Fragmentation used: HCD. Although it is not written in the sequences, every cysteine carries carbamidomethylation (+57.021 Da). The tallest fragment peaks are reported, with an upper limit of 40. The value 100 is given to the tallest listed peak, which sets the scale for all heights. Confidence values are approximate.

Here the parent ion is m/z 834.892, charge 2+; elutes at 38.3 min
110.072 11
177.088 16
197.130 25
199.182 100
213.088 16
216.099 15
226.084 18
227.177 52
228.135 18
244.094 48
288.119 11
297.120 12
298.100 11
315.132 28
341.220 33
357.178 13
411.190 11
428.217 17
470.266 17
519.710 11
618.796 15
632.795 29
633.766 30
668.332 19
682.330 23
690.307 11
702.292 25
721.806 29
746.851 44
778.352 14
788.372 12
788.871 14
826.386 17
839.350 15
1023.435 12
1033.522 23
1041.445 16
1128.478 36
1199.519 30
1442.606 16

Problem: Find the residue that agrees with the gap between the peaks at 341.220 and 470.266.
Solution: Observed difference: 129.046. Matching residue: glutamate (E). Residue mass: 129.043.

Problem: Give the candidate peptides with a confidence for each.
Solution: LLNEASTTHHCVETG [99%]

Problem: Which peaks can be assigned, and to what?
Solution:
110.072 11 imm H
177.088 16 y2
197.130 25 ?
199.182 100 a2
213.088 16 ?
216.099 15 internal NE-CO
226.084 18 internal NE-H2O
227.177 52 b2
228.135 18 internal LN
244.094 48 internal NE
288.119 11 y3-H2O
297.120 12 internal NEA-H2O
298.100 11 internal HC
315.132 28 internal NEA
341.220 33 b3
357.178 13 internal LNE
411.190 11 ?
428.217 17 internal LNEA
470.266 17 b4
519.710 11 ?
618.796 15 ?
632.795 29 b11++
633.766 30 ?
668.332 19 ?
682.330 23 b12++
690.307 11 ?
702.292 25 y6
721.806 29 y13++
746.851 44 b13++
778.352 14 y14++
788.372 12 b14-H2O++
788.871 14 b14-H2O++ isotope
826.386 17 ?
839.350 15 y7
1023.435 12 y9-H2O
1033.522 23 ?
1041.445 16 y9
1128.478 36 y10
1199.519 30 y11
1442.606 16 y13

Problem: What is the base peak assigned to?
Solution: m/z 199.182 represents a2, namely the first 2 residues (LL), charge 1+, minus CO.

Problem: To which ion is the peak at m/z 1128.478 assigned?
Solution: The peak at m/z 1128.478 belongs to y10, i.e. the last 10 residues (STTHHCVETG), charge 1+.

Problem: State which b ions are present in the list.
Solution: b2, b3, b4, b11, b12 and b13.

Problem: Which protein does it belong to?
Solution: Acyl-coenzyme A synthetase ACSM2A, mitochondrial (ACSM2A, Q08AH3), residues 197 to 211; the same sequence is also encoded elsewhere (other genes: 1).